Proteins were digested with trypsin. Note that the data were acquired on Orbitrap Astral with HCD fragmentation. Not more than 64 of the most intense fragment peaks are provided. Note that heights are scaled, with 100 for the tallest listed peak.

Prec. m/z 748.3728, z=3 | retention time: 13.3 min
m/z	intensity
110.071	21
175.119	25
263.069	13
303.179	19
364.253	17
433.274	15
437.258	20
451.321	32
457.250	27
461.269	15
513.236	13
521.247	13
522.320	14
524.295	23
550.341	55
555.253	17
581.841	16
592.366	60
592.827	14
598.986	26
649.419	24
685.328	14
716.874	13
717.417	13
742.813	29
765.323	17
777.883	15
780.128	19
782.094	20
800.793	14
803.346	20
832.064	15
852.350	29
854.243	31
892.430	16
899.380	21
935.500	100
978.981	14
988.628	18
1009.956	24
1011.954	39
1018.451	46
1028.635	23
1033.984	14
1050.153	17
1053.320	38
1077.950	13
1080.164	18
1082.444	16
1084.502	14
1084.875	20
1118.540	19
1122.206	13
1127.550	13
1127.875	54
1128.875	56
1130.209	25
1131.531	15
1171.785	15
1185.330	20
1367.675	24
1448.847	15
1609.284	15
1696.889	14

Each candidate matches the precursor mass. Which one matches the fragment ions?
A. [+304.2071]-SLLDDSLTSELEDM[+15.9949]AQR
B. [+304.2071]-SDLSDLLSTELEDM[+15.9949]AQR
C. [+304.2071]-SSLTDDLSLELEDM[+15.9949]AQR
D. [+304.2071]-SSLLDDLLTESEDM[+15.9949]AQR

D. Matched b and y ions: 5 for A, 5 for B, 5 for C and 8 for D.

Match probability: 99%
Marked peaks: 175.119 (y1) | 303.179 (y2) | 521.247 (y4) | 765.323 (y6) | 852.350 (y7) | 1082.444 (y9) | 592.366 (b3) | 935.500 (b6) | 457.250 (y4-CH4SO) | 1018.451 (y9-CH4SO) | 1131.531 (y10-CH4SO) | 461.269 (b2-H2O) | 364.253 (a1)